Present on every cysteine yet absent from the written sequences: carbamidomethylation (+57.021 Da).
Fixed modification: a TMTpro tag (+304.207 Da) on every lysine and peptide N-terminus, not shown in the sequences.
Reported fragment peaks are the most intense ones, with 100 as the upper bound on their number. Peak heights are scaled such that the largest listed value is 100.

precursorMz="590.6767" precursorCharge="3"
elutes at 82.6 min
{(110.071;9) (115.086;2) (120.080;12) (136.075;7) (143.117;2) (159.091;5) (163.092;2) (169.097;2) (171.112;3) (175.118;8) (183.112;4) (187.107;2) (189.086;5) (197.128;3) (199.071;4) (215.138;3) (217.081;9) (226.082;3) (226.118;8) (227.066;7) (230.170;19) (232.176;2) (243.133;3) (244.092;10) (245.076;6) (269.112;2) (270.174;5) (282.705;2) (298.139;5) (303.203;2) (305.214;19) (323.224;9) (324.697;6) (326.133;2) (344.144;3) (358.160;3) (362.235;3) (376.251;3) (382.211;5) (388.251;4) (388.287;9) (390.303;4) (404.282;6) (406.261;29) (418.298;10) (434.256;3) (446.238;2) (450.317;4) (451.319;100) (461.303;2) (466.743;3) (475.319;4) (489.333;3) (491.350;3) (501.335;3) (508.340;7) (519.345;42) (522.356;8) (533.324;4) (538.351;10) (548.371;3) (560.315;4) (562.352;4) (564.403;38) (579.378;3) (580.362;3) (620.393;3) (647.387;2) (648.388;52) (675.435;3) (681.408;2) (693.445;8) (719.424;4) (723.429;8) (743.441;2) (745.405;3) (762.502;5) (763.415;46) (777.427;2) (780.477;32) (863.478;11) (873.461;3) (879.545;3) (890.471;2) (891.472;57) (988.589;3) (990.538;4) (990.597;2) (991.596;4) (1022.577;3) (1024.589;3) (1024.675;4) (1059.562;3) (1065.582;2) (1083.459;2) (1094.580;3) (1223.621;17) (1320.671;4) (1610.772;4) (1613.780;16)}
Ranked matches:
1) TLEDQVSELK, very strong
Mods: only the fixed ones; Elemental formula: C65[13C]14H134N14[15N]4O26; Mass error: +0.8 ppm; Share of listed intensity explained: 61%; Bonds covered: 9 of 9; Residues the ladder does not order: none
Fragment assignments:
451.319: y1
891.472: b5
648.388: b3
763.415: b4
519.345: b2
564.403: y2
780.477: y4
406.261: b1
305.214: whole tag
863.478: a5
244.092: internal DQ
217.081: internal SE
693.445: y3
227.066: internal ED-H2O
245.076: internal ED
189.086: internal SE-CO
199.071: internal SE-H2O
990.538: b6
358.160: internal LED
501.335: b2-H2O
675.435: y3-H2O
491.350: a2
620.393: a3
879.545: y5
243.133: internal LE
215.138: internal LE-CO
745.405: b4-H2O
1059.562: b7-H2O
873.461: b5-H2O
187.107: internal VS
169.097: internal VS-H2O
282.705: y2^2

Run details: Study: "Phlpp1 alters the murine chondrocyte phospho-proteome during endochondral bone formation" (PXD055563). The biological source of the sample is Mus musculus. Recorded for this sample: material: chondrocytes; extract: total protein (unenriched); fraction: 09. Digestion of the proteins employed trypsin. Instrument of acquisition: Orbitrap Fusion Lumos.